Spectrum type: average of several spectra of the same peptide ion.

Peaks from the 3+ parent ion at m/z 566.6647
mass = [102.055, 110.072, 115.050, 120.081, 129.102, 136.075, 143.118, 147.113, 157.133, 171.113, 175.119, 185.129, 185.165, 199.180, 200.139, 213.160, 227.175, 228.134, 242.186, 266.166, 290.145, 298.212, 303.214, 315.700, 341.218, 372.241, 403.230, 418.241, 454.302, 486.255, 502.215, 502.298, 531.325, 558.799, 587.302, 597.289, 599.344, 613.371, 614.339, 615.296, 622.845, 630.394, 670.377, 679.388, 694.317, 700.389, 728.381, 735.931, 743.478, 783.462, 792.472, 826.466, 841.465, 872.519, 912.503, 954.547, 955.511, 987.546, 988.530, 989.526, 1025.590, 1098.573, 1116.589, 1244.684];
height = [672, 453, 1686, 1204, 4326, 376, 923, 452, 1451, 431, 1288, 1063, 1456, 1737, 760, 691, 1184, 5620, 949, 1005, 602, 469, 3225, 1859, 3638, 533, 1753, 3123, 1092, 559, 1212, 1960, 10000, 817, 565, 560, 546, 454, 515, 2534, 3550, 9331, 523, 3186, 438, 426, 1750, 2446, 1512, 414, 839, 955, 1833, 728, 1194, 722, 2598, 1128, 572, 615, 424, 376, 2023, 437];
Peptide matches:
1. [Carbamyl]-ALLLKEDEIVIDRK: very high, 99%
Modifications: carbamylation on the N-terminus
Elemental formula: C75H132N20O24
Bond coverage: 13 of 13
Protein's organism: Escherichia coli
Residues the ladder does not order: none
What each peak is: 147.113 y(1), 303.214 y(2), 418.241 y(3), 531.325 y(4), 266.166 y(4)^2+, 630.394 y(5), 315.700 y(5)^2+, 743.478 y(6), 372.241 y(6)^2+, 872.519 y(7), 987.546 y(8), 1116.589 y(9), 558.799 y(9)^2+, 1244.684 y(10), 622.845 y(10)^2+, 679.388 y(11)^2+, 735.931 y(12)^2+, 792.472 y(13)^2+, 115.050 b(1), 228.134 b(2), 341.218 b(3), 454.302 b(4), 826.466 b(7), 955.511 b(8), 129.102 y(1)-H2O, 613.371 y(5)-NH3, 1098.573 y(9)-H2O, 670.377 y(11)-H2O^2+, 783.462 y(13)-H2O^2+, 200.139 a(2), 185.165 internal IV-CO, 199.180 internal LL-CO, 213.160 internal IV, 227.175 internal LL, 242.186 internal LK, 486.255 internal LKED, 502.215 internal KEDE, 102.055 immonium E

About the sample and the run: The sample was obtained from Escherichia coli. The fragmentation method was HCD.